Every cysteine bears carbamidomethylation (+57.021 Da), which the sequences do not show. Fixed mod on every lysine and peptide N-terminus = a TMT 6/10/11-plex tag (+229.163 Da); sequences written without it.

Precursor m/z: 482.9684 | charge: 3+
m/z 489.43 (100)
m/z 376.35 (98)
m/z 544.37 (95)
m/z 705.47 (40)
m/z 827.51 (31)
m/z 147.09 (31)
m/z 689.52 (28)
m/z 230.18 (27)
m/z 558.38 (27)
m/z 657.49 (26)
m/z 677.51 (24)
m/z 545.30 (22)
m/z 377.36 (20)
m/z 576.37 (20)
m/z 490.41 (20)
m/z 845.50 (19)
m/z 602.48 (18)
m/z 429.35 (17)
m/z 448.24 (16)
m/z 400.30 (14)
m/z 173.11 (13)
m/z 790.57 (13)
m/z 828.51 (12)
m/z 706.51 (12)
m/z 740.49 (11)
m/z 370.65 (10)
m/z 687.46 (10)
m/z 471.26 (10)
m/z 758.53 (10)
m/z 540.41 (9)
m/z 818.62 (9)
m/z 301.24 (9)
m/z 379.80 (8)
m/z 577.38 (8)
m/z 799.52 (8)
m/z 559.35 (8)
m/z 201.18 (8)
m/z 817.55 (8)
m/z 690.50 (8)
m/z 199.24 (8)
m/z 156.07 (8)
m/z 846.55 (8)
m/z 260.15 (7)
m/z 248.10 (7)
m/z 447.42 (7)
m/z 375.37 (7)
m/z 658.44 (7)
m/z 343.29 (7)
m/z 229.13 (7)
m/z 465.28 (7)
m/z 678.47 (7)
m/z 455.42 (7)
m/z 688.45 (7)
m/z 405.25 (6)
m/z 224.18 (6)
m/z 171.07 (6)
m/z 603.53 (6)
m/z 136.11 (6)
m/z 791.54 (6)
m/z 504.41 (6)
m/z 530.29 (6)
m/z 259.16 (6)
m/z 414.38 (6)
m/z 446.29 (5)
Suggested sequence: AQDLTSLLK
Match probability: 99%
Modifications: only the fixed ones | Theoretical neutral mass: 1445.8859 Da | Error: -1.8 ppm | Matched intensity: 57% | Organism: Homo sapiens | Order taken from the database: none
Ion assignments: 376.35 y1, 489.43 y2, 602.48 y3, 689.52 y4, 790.57 y5, 301.24 b1, 429.35 b2, 544.37 b3, 657.49 b4, 758.53 b5, 379.80 b5^2, 845.50 b6, 740.49 b5-18, 827.51 b6-18, 414.38 b6-18^2, 377.36 y1+i, 490.41 y2+i, 545.30 b3+i, 603.53 y3+i, 658.44 b4+i, 690.50 y4+i, 791.54 y5+i, 828.51 b6-18+i, 846.55 b6+i

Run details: The sample was obtained from Homo sapiens. Digestion enzyme: trypsin. Data were collected with HCD fragmentation on Orbitrap Fusion. Fragment m/z values are accurate only to about 0.5.